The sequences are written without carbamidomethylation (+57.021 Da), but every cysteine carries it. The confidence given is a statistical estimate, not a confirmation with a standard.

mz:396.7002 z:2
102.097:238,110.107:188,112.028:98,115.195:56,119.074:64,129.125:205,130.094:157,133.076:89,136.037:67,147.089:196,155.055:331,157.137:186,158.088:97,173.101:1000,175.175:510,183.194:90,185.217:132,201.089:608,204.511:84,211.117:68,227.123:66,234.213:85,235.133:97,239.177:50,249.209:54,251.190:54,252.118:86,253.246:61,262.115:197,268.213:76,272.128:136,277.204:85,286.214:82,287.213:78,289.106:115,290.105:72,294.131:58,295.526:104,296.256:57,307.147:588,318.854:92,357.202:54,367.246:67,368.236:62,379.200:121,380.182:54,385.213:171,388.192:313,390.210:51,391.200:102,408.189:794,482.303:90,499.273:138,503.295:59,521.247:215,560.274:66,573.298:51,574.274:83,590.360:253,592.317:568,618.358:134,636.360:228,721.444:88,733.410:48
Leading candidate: AEALTCK
P(correct): 0.99
Molecular formula: C32H57N9O12S; Calculated monoisotopic mass: 791.3847 Da; Error: +1.4 ppm; Explained intensity: 23%; Stretches of unproven order: A1-E2, C6-K7
What each peak is: 307.147 (y2 +CK), 592.317 (y5 +ALT), 201.089 (b2 +AE), 272.128 (b3 +A), 385.213 (b4 +L), 388.192 (precursor-NH3²⁺)

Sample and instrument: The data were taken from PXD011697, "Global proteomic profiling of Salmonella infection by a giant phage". Organism(s): Salmonella phage SPN3US. Protease for the digest: trypsin. Measurements were performed with Orbitrap Fusion Lumos as the instrument.